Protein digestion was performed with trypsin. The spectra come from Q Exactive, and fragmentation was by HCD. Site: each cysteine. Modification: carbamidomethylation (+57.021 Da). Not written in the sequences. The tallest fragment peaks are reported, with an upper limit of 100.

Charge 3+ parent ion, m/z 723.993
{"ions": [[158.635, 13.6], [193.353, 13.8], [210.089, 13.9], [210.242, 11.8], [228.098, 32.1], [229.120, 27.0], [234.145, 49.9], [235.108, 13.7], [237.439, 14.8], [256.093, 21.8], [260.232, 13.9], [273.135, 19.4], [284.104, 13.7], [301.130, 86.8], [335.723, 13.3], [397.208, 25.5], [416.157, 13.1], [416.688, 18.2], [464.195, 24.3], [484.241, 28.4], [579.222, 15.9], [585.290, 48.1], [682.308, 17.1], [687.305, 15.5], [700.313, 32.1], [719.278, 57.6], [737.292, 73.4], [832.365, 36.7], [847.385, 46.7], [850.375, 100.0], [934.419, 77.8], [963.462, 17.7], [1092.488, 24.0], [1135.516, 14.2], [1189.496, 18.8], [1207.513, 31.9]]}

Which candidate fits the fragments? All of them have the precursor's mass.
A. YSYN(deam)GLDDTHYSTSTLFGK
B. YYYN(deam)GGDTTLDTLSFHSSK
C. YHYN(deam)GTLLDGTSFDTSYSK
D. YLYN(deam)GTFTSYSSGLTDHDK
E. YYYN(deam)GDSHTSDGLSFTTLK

C - YHYN(deam)GTLLDGTSFDTSYSK. Ion types: b and y; matched: 0 for A, 2 for B, 16 for C, 0 for D and 0 for E.

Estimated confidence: 98%
What each peak is: 229.12 -> internal LD | 234.15 -> y2 | 235.11 -> internal SF | 273.14 -> a2 | 301.13 -> b2 | 397.21 -> y3 | 416.16 -> internal HYN(deam) | 416.69 -> b7-H2O++ | 464.20 -> b3 | 484.24 -> y4 | 579.22 -> b4 | 585.29 -> y5 | 682.31 -> y6-H2O | 700.31 -> y6 | 719.28 -> b6-H2O | 737.29 -> b6 | 832.37 -> b7-H2O | 847.39 -> y7 | 850.38 -> b7 | 934.42 -> y8 | 963.46 -> b8 | 1092.49 -> y10 | 1135.52 -> b10 | 1189.50 -> y11-H2O | 1207.51 -> y11